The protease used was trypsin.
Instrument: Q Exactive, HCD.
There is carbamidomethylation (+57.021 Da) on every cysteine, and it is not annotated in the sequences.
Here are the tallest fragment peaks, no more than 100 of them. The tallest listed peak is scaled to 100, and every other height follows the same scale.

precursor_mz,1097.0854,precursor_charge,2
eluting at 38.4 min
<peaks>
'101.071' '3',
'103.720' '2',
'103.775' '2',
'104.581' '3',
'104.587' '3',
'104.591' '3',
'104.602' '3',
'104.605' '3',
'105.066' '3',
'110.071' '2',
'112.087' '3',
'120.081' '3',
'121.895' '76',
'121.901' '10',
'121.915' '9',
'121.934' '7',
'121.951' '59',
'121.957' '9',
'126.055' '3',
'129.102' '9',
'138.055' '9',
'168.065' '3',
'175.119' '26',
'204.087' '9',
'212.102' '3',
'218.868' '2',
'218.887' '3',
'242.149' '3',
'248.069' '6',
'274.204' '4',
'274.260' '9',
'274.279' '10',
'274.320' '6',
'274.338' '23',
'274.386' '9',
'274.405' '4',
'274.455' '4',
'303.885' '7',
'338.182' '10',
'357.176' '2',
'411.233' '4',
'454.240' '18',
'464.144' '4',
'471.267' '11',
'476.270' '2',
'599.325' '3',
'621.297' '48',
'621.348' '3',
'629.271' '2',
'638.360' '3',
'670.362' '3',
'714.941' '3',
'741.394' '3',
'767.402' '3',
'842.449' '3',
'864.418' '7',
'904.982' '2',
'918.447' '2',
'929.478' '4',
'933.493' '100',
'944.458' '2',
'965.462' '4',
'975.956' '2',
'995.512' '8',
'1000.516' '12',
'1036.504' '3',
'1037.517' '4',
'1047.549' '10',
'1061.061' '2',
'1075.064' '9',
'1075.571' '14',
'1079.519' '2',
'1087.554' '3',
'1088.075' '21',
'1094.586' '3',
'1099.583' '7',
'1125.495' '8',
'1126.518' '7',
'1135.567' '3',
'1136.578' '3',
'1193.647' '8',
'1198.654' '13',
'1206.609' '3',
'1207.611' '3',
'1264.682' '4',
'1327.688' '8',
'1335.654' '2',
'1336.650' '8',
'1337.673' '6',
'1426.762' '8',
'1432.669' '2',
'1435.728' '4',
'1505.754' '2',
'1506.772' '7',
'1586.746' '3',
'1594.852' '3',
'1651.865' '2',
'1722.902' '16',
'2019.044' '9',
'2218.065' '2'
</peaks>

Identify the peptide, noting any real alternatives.
VVEGPREVEVVASTAAGAPAQR, probability 99%

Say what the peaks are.
101.07 is imm. Q | 112.09 is imm. R-17 | 175.12 is y1 | 454.24 is y4-17 | 471.27 is y4 | 599.33 is y6 | 638.36 is b6 | 670.36 is y7 | 741.39 is y8 | 767.40 is b7 | 842.45 is y9 | 904.98 is y18^2 | 929.48 is y10 | 933.49 is y19^2 | 995.51 is b9 | 1000.52 is y11 | 1047.55 is y21^2 | 1088.08 is parent-18^2 | 1094.59 is b10 | 1099.58 is y12 | 1193.65 is b11 | 1198.65 is y13 | 1264.68 is b12 | 1327.69 is y14 | 1426.76 is y15 | 1435.73 is b14-17 | 1506.77 is b15-17 | 1594.85 is b16 | 1651.87 is b17 | 1722.90 is b18 | 2019.04 is b21

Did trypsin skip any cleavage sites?
Missed after R6; count 1.

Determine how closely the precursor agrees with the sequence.
Theoretical m/z = 1097.0847, thus error = +0.6 ppm.